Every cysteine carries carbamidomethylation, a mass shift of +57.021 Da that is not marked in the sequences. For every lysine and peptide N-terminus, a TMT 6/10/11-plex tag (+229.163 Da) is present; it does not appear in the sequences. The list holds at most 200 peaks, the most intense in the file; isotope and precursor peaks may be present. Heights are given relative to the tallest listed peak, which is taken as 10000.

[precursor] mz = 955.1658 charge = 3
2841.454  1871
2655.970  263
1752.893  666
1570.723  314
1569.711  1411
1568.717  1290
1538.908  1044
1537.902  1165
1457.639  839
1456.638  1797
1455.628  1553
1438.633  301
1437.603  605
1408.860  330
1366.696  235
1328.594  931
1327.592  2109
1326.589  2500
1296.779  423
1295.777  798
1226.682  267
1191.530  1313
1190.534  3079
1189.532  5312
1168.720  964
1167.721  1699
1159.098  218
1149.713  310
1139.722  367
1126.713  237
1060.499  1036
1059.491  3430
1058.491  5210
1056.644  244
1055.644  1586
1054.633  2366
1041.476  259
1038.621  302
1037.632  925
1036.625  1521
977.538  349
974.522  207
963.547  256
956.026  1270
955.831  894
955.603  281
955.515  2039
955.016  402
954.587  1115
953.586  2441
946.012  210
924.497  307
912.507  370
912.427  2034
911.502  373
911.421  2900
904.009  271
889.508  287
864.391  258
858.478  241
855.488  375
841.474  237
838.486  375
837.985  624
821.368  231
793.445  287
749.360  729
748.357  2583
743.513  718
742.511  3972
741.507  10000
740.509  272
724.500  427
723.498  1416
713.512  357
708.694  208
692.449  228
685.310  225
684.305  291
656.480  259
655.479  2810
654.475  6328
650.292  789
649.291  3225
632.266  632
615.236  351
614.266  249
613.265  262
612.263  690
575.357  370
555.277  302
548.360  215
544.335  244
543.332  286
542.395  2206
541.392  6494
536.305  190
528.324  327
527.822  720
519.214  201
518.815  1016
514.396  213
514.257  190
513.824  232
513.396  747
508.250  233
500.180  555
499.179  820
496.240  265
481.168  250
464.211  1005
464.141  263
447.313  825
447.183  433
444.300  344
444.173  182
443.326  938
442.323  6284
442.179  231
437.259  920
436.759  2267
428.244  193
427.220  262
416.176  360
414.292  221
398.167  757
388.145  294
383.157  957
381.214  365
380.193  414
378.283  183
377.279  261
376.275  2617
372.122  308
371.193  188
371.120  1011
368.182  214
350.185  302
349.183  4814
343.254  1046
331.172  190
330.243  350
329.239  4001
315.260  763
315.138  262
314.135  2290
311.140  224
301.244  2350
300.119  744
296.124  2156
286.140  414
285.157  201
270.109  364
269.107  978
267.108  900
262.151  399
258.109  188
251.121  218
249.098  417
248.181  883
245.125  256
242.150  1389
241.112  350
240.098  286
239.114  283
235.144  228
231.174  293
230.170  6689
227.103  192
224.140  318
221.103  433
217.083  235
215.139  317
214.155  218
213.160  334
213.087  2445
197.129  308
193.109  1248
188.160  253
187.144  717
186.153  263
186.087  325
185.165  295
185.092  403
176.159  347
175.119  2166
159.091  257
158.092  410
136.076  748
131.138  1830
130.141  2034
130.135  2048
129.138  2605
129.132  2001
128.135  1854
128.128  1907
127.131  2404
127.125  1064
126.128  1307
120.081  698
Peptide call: VLVLSPDTLQLEHMFYVGQDSSR
Reliability: very strong, 99%
Lower-ranked matches: none close
PTMs: only the fixed ones | Molecular formula: C125[13C]4H204N31[15N]O39S | Mass error: -1.2 ppm | Share of listed intensity explained: 78% | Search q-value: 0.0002 | Taxon: Homo sapiens | Neutral mass: 2862.476 Da
Annotation:
120.081 → F immonium
126.128 → tag reporter
127.125 → tag reporter
127.131 → tag reporter
128.128 → tag reporter
128.135 → tag reporter
129.132 → tag reporter
129.138 → tag reporter
130.135 → tag reporter
130.141 → tag reporter
131.138 → tag reporter
136.076 → Y immonium
158.092 → y1-NH3+
175.119 → y1+
185.092 → int. SP
185.165 → int. LV-CO
186.087 → int. GQ
187.144 → int. TL-CO
197.129 → int. TL-H2O
213.087 → int. PD
213.160 → int. LV
214.155 → int. LQ-CO
215.139 → int. TL
217.083 → int. DT
230.170 → intact tag
231.174 → intact tag isotope
239.114 → int. EH-CO
241.112 → int. HM-CO
242.150 → int. LQ
245.125 → y2-NH3+
249.098 → int. EH-H2O
262.151 → y2+
267.108 → int. EH
269.107 → int. HM
270.109 → int. HM isotope
285.157 → int. VGQ
296.124 → int. PDT-H2O
300.119 → int. SPD
301.244 → a1+
311.140 → int. FY
314.135 → int. PDT
315.138 → int. PDT isotope
329.239 → b1+
330.243 → b1+ isotope
331.172 → y3-H2O+
349.183 → y3+
350.185 → y3+ isotope
371.193 → int. QLE
380.193 → int. LEH
388.145 → int. GQDS
416.176 → int. HMF
427.220 → int. PDTL
442.179 → int. MFY
442.323 → b2+
443.326 → b2+ isotope
447.183 → y4-NH3+
464.211 → y4+
508.250 → int. QLEH
513.396 → a3+
514.396 → a3+ isotope
541.392 → b3+
542.395 → b3+ isotope
555.277 → int. PDTLQ
632.266 → y6-NH3+
649.291 → y6+
650.292 → y6+ isotope
654.475 → b4+
655.479 → b4+ isotope
656.480 → b4+ 2nd isotope
713.512 → a5+
723.498 → b5-H2O+
724.500 → b5-H2O+ isotope
741.507 → b5+
742.511 → b5+ isotope
743.513 → b5+ 2nd isotope
748.357 → y7+
749.360 → y7+ isotope
837.985 → b13++
838.486 → b13++ isotope
911.421 → y8+
912.427 → y8+ isotope
1036.625 → b8-H2O+
1037.632 → b8-H2O+ isotope
1054.633 → b8+
1055.644 → b8+ isotope
1056.644 → b8+ 2nd isotope
1058.491 → y9+
1059.491 → y9+ isotope
1060.499 → y9+ 2nd isotope
1139.722 → a9+
1149.713 → b9-H2O+
1167.721 → b9+
1168.720 → b9+ isotope
1189.532 → y10+
1190.534 → y10+ isotope
1191.530 → y10+ 2nd isotope
1295.777 → b10+
1296.779 → b10+ isotope
1326.589 → y11+
1327.592 → y11+ isotope
1328.594 → y11+ 2nd isotope
1408.860 → b11+
1455.628 → y12+
1456.638 → y12+ isotope
1457.639 → y12+ 2nd isotope
1537.902 → b12+
1538.908 → b12+ isotope
1568.717 → y13+
1569.711 → y13+ isotope
1570.723 → y13+ 2nd isotope

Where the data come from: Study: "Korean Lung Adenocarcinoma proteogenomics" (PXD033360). Taxon: Homo sapiens. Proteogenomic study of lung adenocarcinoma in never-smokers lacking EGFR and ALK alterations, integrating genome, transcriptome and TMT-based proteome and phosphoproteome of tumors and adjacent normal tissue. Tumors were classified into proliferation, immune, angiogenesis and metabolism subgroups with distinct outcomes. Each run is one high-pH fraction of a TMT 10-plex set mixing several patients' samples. Recorded for this sample: material: lung tissue; clinical group: never-smoker lung adenocarcinoma without EGFR or ALK alteration; extract: tryptic peptides, high-pH reversed-phase fraction, global proteome; fraction: 17. Peptides were generated by digestion with trypsin. The instrument in this experiment was Q Exactive; ions were fragmented by HCD.